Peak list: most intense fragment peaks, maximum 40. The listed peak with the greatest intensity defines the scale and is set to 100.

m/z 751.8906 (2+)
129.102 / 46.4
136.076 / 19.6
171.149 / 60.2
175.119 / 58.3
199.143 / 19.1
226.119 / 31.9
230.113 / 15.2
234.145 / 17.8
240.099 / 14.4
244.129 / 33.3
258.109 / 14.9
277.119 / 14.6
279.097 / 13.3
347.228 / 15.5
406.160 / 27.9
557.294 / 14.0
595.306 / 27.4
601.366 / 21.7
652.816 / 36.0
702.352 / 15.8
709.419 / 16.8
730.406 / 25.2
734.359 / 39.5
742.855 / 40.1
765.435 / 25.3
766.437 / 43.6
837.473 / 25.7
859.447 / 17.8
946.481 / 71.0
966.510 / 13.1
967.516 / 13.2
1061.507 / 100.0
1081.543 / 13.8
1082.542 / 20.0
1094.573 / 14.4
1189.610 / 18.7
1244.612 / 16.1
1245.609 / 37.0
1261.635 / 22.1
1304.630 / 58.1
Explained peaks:
ion	m/z
y1	175.119
y5	601.366
y6	730.406
y7	859.447
y8	946.481
y9	1061.507
y10	1189.610
y10(2+)	595.306
y11	1304.630
y11(2+)	652.816
y12(2+)	702.352
b2	199.143
b5	557.294
a2	171.149
DK internal	244.129
Suggested sequence: VVDKDSEEAEIIR, high
Modifications: none
Formula: C63H107N17O25
Monoisotopic mass: 1501.7624 Da
Share of listed intensity explained: 50%
Source protein: Poly [ADP-ribose] polymerase 1 (PARP1, P18493)
Location: 805-817
Species: Bos taurus
Measured neutral mass: 1501.767 Da
Residues the ladder does not order: A9-I12

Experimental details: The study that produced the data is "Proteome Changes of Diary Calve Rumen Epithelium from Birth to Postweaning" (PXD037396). Sampled organism(s): Bos taurus. Recorded for this sample: strain: Holstein; material: rumen epithelium. Enzyme: trypsin. Instrument = Q Exactive HF; fragmentation = HCD.